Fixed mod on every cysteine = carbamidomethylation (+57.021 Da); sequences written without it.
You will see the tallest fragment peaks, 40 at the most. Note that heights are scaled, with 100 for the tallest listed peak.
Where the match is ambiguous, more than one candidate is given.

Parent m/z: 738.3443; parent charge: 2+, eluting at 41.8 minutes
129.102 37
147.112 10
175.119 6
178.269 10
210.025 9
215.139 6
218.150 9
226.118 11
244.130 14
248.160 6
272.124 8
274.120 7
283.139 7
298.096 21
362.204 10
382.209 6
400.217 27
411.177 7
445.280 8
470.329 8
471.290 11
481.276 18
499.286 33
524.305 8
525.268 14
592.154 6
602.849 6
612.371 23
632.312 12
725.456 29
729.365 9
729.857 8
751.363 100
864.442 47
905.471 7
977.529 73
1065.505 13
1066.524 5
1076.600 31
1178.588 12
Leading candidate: CHLCMESIVQAK
Confidence: strong, 90%
PTMs: only the fixed ones
Elemental formula: C60H102N18O19S3
Calculated monoisotopic mass: 1474.6731 Da
Matched intensity: 18%
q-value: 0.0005
Taxon: Mus musculus
Precursor neutral mass: 1474.674 Da
Order not shown by the fragments: C1-H2, M5-I8, V9-Q10
Peaks accounted for: y1-H2O (129.102), y1 (147.112), y2 (218.150), b2 (298.096), b3 (411.177), y4 (445.280), y8 (905.471), y9 (1065.505), y10 (1178.588)
Likely also present: VGDKVLLPEYGGTK, 2+, precursor 738.41. Ions: y2 (248.160), b3 (272.124), y4 (362.204), b4 (400.217), b5 (499.286), y5 (525.268), b6 (612.371), b7 (725.456), y7 (751.363), y8 (864.442), y9 (977.529), y10 (1076.600)

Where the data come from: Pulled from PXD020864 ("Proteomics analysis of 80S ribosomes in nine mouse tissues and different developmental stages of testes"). Source species: Mus musculus. Recorded for this sample: material: liver; time: adult; extract: 80S ribosome (monosome) proteins. The sample was digested using trypsin. Instrument and fragmentation method: Orbitrap Fusion Lumos, HCD.